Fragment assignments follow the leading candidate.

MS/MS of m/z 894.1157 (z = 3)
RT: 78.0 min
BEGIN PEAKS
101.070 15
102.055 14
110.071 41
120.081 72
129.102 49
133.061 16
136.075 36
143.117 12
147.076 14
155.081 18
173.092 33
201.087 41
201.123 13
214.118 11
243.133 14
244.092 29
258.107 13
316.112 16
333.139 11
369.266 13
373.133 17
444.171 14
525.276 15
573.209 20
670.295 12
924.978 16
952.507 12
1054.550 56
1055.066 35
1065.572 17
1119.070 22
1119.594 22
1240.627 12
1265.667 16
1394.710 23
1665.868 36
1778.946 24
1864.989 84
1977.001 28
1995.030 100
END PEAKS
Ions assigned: [(147.076, "y1"), (525.276, "y4"), (952.507, "y8"), (1265.667, "y11"), (1394.710, "y12"), (1665.868, "y15"), (1778.946, "y16"), (1995.030, "y18"), (1054.550, "y19^2"), (1119.070, "y20^2"), (1240.627, "y22^2"), (201.087, "b2"), (316.112, "b3"), (444.171, "b4"), (573.209, "b5"), (243.133, "y2-NH3"), (924.978, "y17-NH3^2"), (1977.001, "y18-H2O"), (173.092, "a2"), (201.123, "internal SL"), (244.092, "internal DQ"), (258.107, "internal QE"), (373.133, "internal EDQ"), (101.070, "Q immonium"), (102.055, "E immonium"), (110.071, "H immonium")]
Best candidate: AEDQELESLSAIEAELEKVAHQLQ
How sure: 99%
Close rivals: none close
Modifications: none | Monoisotopic mass: 2679.3239 Da | Mass error: +0.5 ppm | Intensity explained: 62% | Bonds covered: 12 of 23 | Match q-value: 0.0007 | Source protein: Chromogranin-A (Chga, P26339) | Taxon: Mus musculus | Neutral mass: 2679.325 Da | Residues the ladder does not order: A1-E2, E7-S8, S10-I12, A14-L16, E17-A20, H21-L23

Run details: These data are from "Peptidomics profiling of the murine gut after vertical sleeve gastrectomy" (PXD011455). This sample is of Mus musculus origin. Conditions of this sample: extract: 80% acetonitrile supernatant, HLB solid phase extraction, reduced and alkylated peptides. Undigested sample; no protease applied. Instrument used: Q Exactive.